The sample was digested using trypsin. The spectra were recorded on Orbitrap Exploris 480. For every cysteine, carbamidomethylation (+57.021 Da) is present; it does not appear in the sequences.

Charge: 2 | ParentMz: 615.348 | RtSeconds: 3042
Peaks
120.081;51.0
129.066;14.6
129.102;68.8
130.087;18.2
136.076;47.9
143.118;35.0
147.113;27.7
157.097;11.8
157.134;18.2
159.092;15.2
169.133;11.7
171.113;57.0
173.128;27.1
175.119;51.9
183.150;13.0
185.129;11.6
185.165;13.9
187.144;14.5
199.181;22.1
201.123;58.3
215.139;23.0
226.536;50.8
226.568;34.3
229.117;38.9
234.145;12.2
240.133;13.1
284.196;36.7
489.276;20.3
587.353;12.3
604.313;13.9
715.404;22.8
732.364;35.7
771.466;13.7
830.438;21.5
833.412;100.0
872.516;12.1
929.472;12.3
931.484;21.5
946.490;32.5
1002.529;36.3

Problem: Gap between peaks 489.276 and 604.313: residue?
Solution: The residue mass of aspartate (D) is 115.027, which matches the gap of 115.037.

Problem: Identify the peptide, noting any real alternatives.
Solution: VALITGADSGIGR
P(correct): 99%

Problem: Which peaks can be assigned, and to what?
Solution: 833.412 = y_9 | 171.113 = b_2 | 175.119 = y_1 | 284.196 = b_3 | 732.364 = y_8 | 143.118 = a_2 | 946.490 = y_10 | 489.276 = y_5 | 604.313 = y_6 | 929.472 = y_10-17

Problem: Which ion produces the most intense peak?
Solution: m/z 833.412 = y_9; the last 9 residues (TGADSGIGR), charge 1+.

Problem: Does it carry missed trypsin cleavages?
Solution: No missed cleavages.

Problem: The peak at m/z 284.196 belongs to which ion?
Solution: The signal at m/z 284.196 is annotated b_3: the first 3 residues (VAL), charge 1+.

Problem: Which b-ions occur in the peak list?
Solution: b2 and b3.